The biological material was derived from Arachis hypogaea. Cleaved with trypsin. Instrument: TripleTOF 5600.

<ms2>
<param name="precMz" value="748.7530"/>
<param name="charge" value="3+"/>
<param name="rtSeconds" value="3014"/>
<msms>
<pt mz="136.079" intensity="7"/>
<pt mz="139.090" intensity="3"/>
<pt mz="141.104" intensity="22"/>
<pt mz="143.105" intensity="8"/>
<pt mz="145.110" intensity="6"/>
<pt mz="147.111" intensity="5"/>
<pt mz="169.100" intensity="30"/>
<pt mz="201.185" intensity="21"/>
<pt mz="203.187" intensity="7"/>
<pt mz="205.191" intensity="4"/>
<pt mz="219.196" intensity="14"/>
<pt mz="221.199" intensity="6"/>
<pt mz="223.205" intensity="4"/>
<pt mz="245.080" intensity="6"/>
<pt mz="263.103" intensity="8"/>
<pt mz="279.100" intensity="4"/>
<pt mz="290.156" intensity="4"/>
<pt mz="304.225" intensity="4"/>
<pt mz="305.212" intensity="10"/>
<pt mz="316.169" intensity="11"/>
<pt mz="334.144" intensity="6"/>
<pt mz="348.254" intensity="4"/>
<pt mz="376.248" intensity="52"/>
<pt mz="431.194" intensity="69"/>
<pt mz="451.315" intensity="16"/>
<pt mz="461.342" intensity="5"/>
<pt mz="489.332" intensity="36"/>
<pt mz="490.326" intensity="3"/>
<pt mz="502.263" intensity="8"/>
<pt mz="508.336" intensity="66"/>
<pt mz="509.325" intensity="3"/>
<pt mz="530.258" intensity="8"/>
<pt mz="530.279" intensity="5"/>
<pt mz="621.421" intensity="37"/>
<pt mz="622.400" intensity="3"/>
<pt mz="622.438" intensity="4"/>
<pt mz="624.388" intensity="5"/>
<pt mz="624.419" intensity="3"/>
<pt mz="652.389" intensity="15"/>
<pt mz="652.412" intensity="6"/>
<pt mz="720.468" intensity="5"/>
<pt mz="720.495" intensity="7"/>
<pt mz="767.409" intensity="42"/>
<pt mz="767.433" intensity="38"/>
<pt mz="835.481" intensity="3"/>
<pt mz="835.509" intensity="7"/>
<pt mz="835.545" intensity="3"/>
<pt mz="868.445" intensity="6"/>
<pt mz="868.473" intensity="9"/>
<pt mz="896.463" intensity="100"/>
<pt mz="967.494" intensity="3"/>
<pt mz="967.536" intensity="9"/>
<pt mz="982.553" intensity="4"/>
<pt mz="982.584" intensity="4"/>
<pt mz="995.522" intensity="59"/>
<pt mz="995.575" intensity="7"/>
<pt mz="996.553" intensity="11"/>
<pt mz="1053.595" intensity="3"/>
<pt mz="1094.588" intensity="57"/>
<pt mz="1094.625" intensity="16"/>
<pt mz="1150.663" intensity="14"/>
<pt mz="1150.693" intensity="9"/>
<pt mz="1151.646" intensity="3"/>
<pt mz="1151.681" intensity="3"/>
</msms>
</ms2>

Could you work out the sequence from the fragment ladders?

At charge 3+, a precursor m/z of 748.7530 gives a neutral mass of 2243.237 Da.

Series: y; read from: C-terminus; start: water plus a proton (19.018):
y1 451.315: +432.297 = K(+304.21)
y2 508.336: +57.021 = G
y3 621.421: +113.085 = L/I
y4 720.495: +99.074 = V
y5 835.509: +115.014 = D
y6 982.584: +147.075 = F
y8 1150.663: +168.079 = a gap that could be A + P
End of the y ladder to MH+: 1093.58 = a gap, not read here

b ions: N-terminus first, starting mass one proton (1.007):
b1 376.248: +375.241 = A with the terminal +304.21
b2 489.332: +113.084 = L/I
b3 652.389: +163.057 = Y
b4 767.433: +115.044 = D
b5 896.463: +129.030 = E
b6 995.522: +99.059 = V
b7 1094.588: +99.066 = V

So far the sequence reads [iTRAQ8plex]-ALYDEVV[168.079]FDVLGK[iTRAQ8plex], with masses in place of the unread parts. Any L could be I.

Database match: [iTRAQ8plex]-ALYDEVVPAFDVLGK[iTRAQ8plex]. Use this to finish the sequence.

168.079 Da is PA, whose residues add up to 168.090.
Its calculated mass is 2243.266 Da, and the precursor gives 2243.237.

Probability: 99%
Fragment annotation:
- 263.103: internal FD
- 305.212: tag ion
- 348.254: a(1)
- 376.248: b(1)
- 451.315: y(1)
- 461.342: a(2)
- 489.332: b(2)
- 490.326: y(2)-18
- 508.336: y(2)
- 530.258: internal PAFDV
- 621.421: y(3)
- 624.388: a(3)
- 652.389: b(3)
- 720.495: y(4)
- 767.433: b(4)
- 835.509: y(5)
- 868.473: a(5)
- 896.463: b(5)
- 967.536: a(6)
- 982.584: y(6)
- 995.522: b(6)
- 1094.588: b(7)
- 1150.663: y(8)